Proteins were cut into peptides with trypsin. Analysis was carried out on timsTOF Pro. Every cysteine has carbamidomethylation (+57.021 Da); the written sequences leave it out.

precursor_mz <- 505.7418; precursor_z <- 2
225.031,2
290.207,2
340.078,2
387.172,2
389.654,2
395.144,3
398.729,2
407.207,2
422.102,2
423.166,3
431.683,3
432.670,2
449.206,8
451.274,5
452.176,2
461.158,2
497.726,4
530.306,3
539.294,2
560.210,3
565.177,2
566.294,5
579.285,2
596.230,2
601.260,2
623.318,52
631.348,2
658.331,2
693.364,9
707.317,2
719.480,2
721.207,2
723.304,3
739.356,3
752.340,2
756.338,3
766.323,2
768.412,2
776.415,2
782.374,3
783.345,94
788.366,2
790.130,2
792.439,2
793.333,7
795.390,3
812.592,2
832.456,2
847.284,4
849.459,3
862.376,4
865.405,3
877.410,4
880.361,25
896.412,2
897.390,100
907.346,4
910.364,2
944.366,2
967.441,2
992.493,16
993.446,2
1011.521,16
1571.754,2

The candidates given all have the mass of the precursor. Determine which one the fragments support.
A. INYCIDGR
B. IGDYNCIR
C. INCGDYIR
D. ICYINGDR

The answer is C. Ion types: b and y; matched: 3 for A, 2 for B, 7 for C and 2 for D.

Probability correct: 0.99
Interpreted peaks: 449.21 is y_7++, 451.27 is y_3, 560.21 is b_5, 566.29 is y_4, 623.32 is y_5, 766.32 is y_6-NH3, 783.35 is y_6, 880.36 is y_7-NH3, 897.39 is y_7